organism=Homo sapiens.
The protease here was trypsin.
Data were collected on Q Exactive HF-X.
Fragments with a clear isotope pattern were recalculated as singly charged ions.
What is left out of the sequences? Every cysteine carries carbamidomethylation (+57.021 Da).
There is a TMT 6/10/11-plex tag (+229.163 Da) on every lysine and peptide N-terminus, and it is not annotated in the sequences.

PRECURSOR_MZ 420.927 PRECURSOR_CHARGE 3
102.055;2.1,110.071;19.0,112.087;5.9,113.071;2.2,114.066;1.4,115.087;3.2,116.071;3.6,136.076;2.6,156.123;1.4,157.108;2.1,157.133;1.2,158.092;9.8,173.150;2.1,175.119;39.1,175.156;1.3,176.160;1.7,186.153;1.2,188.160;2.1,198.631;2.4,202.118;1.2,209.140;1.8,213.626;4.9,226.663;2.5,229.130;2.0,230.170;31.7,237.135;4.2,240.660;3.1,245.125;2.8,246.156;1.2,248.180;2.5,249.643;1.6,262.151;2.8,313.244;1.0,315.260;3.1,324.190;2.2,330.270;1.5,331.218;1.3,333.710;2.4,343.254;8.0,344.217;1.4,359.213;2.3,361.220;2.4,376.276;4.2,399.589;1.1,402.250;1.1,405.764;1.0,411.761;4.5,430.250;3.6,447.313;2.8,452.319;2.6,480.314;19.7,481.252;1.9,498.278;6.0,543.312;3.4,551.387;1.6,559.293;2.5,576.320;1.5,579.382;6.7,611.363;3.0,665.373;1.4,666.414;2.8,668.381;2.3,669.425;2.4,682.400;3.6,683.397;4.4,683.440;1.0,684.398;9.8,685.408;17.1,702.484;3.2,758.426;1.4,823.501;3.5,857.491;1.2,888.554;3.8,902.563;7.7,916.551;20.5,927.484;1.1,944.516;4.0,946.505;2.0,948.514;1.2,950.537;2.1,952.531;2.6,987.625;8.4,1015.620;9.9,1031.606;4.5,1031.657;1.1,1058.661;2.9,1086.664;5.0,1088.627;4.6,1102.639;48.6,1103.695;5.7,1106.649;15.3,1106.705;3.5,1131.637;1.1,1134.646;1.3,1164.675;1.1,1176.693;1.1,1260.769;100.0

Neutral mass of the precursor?
1259.759 Da = 3 × (m/z − 1.00728).

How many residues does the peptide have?
Residues: 7.

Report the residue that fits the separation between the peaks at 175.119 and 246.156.
Observed 71.037, residue mass 71.037, matched to alanine (A).

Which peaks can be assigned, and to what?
{"175.119": "y1 +R", "246.156": "y2 +A", "702.484": "y4 +KV", "902.563": "y6 +AE", "359.213": "b1 +E", "430.250": "b2 +A", "559.293": "b3 +E", "916.551": "b4 +K", "1015.620": "b5 +V", "1086.664": "b6 +A", "157.108": "y1-H2O", "158.092": "y1-NH3", "229.130": "y2-NH3", "331.218": "a1", "888.554": "a4", "987.625": "a5", "1058.661": "a6", "1260.769": "precursor", "102.055": "imm. E", "112.087": "imm. R-NH3", "230.170": "cleaved tag"}

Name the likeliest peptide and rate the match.
- EAEKVAR (99%)